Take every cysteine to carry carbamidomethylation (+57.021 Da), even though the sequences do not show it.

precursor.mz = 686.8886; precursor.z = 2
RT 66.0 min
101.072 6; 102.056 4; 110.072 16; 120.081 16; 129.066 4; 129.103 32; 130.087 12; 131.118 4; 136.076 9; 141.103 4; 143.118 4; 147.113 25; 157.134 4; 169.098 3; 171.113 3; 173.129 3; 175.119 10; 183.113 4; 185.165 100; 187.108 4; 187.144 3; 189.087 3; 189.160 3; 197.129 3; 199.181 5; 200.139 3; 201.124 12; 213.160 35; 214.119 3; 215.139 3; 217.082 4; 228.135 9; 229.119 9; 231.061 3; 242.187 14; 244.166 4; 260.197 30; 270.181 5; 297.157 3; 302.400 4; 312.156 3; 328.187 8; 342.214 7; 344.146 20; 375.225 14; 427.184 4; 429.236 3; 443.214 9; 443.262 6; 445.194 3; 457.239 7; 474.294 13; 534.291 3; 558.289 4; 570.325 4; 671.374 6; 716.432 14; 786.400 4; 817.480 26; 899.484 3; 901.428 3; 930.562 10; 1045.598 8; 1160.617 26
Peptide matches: {"VLDDLTK[GG]VDLK": "99%"}
Modifications: a diglycine remnant of ubiquitin on K7 | Molecular formula: C60H105N15O21 | Theoretical neutral mass: 1371.7609 Da | Organism: Homo sapiens | Observed mass: 1371.763 Da
Annotated peaks: [(147.113, "y1"), (260.197, "y2"), (375.225, "y3"), (474.294, "y4"), (716.432, "y5"), (817.480, "y6"), (930.562, "y7"), (1045.598, "y8"), (1160.617, "y9"), (213.160, "b2"), (328.187, "b3"), (443.214, "b4"), (899.484, "b7"), (129.103, "y1-18"), (130.087, "y1-17"), (242.187, "y2-18"), (185.165, "a2"), (187.144, "int. LT-28"), (197.129, "int. LT-18"), (201.124, "int. LD-28"), (215.139, "int. LT"), (229.119, "int. LD"), (231.061, "int. DD"), (342.214, "int. K[GG]V"), (344.146, "int. LDD"), (443.262, "int. TK[GG]V"), (445.194, "int. DDLT"), (457.239, "int. K[GG]VD"), (558.289, "int. TK[GG]VD"), (570.325, "int. K[GG]VDL")]

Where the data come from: Sample source (organism): Homo sapiens. Proteins were cut into peptides with trypsin. How were the spectra acquired? On Q Exactive, using HCD.